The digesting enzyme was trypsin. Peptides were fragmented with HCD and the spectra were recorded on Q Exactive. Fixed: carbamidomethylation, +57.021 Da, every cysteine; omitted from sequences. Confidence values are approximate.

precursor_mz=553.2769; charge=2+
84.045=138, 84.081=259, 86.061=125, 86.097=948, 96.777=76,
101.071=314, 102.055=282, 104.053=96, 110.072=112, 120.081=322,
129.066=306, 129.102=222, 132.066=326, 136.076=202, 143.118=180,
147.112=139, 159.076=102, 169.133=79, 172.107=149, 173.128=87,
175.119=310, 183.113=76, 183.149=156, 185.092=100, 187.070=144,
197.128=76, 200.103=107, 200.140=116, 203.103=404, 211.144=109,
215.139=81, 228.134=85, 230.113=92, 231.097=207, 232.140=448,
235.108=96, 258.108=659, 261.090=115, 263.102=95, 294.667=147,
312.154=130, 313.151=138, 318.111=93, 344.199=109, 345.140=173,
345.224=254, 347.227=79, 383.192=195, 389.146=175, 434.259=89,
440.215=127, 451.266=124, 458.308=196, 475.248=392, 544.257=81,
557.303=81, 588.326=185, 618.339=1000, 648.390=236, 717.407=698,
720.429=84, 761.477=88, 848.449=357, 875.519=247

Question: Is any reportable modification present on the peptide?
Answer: The answer is no.

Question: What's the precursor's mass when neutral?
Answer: Subtract 1.00728 from the m/z and multiply the result by 2: 1104.539 Da.

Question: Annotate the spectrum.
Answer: y1 = 175.119, y2 = 232.140, y3 = 345.224, y4 = 458.308, y5 = 618.339, y6 = 717.407, y7 = 848.449, b2 = 129.066, b3 = 258.108, b4 = 389.146, a2 = 101.071, a3 = 230.113, internal GE-CO = 159.076, internal GE = 187.070, internal EM = 261.090, internal GEM = 318.111, Imm-E-H2O = 84.045, Imm-L/I = 86.097, Imm-E = 102.055, Imm-M = 104.053

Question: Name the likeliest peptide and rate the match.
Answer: AGEMVCLIGR, 0.99

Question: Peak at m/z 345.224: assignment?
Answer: The signal at m/z 345.224 corresponds to y3, namely the last 3 residues (IGR), charge 1+.

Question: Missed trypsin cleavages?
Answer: Count: 0.

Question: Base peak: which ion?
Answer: Peak m/z 618.339 -> y5: the last 5 residues (CLIGR), charge 1+.

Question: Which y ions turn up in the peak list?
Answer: y1, y2, y3, y4, y5, y6 and y7.